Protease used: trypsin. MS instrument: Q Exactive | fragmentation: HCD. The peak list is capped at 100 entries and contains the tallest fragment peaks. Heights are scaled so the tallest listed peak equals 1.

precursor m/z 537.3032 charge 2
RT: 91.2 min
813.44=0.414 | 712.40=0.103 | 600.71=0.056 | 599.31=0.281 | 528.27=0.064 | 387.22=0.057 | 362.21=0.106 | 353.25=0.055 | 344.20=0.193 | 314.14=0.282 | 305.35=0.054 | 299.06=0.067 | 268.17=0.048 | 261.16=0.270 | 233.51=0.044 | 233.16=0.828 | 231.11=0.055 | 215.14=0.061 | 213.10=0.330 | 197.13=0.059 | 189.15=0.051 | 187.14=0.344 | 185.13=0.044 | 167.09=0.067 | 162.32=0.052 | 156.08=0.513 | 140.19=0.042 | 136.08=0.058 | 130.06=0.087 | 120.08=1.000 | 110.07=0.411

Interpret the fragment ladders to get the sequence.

Precursor neutral mass is 1072.592 Da (m/z 537.3032, charge state 2+).

y-ion ladder, read starting at the C-terminus, from H2O plus a proton (19.018):
y1 156.08: +137.06 = H
y2 213.10: +57.02 = G
y3 314.14: +101.04 = T
y5 528.27: +214.13 = maybe L/I + T; order not shown
y6 599.31: +71.04 = A
y7 712.40: +113.09 = L/I
y8 813.44: +101.04 = T
From: last y ion; to: whole peptide (MH+); difference: 260.16 = maybe F + L/I; order not shown

b ions in order from the N-terminus, measured from a proton (1.007):
b2 261.16: +260.15 = maybe F + L/I; order not shown
b3 362.21: +101.05 = T

These singly charged ions give only part of the sequence: <260.15>TLA<214.13>TGH. L = Leu or Ile.

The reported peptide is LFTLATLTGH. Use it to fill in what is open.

The gap of 260.15 is LF, calculated 260.152.
The gap of 214.13 is TL, calculated 214.132.
The peptide's calculated mass is 1072.592 Da.

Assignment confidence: secure, 99%
What each peak is: 110.07 (imm. H), 120.08 (imm. F), 156.08 (y1), 185.13 (internal LA), 187.14 (internal TL-CO), 197.13 (internal TL-H2O), 213.10 (y2), 215.14 (internal TL), 233.16 (a2), 261.16 (b2), 314.14 (y3), 344.20 (b3-H2O), 362.21 (b3), 387.22 (internal TLAT), 528.27 (y5), 599.31 (y6), 712.40 (y7), 813.44 (y8)